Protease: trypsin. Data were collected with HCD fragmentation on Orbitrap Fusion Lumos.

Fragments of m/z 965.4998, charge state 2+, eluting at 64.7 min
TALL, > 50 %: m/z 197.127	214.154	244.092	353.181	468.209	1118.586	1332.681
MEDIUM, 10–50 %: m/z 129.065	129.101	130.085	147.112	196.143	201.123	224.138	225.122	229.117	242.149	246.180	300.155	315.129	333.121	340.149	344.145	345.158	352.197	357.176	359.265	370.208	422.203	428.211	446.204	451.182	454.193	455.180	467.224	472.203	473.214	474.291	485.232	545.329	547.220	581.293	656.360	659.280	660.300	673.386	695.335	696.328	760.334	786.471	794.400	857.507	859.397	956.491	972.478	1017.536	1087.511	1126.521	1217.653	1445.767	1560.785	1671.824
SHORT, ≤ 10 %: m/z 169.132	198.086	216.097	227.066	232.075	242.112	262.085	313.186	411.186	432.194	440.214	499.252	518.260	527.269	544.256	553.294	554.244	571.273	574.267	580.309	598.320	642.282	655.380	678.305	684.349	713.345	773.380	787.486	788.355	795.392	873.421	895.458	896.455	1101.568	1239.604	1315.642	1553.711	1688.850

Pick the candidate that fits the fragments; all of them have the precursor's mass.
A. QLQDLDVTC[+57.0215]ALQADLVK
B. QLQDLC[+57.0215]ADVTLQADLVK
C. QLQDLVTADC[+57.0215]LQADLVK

The answer is A, QLQDLDVTC[+57.0215]ALQADLVK. In terms of matched b and y ions, the counts are 20 for A, 15 for B and 15 for C.

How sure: 99%
What each peak is: y1-H2O (129.101); y1-NH3 (130.085); y1 (147.112); internal VT (201.123); a2 (214.154); internal QD-CO (216.097); b2-H2O (224.138); b2-NH3 (225.122); internal DL (229.117); internal C[+57.0215]A (232.075); b2 (242.149); internal QD (244.092); y2 (246.180); internal TC[+57.0215] (262.085); internal ADL (300.155); internal ALQ (313.186); internal QAD (315.129); internal TC[+57.0215]A (333.121); internal DLD (344.145); internal C[+57.0215]AL (345.158); b3-H2O (352.197); b3-NH3 (353.181); internal LQD (357.176); y3 (359.265); b3 (370.208); internal LQAD (428.211); internal VTC[+57.0215]A (432.194); internal TC[+57.0215]AL (446.204); b4-H2O (467.224); b4-NH3 (468.209); internal QDLD (472.203); internal C[+57.0215]ALQ (473.214); y4 (474.291); b4 (485.232); y5 (545.329); b5-H2O (580.309); b5-NH3 (581.293); b5 (598.320); y6-H2O (655.380); y6-NH3 (656.360); y6 (673.386); b6-H2O (695.335); b6 (713.345); y7 (786.471); b7-H2O (794.400); b7-NH3 (795.392); y8 (857.507); b8-H2O (895.458); b8-H2O iso1 (896.455); parent-H2O²⁺ (956.491); y9 (1017.536); y10-NH3 (1101.568); y10 (1118.586); b10-H2O (1126.521); y11 (1217.653); b11-H2O (1239.604); y12-NH3 (1315.642); y12 (1332.681); y13 (1445.767); b14-H2O (1553.711); y14 (1560.785); y15-NH3 (1671.824); y15 (1688.850)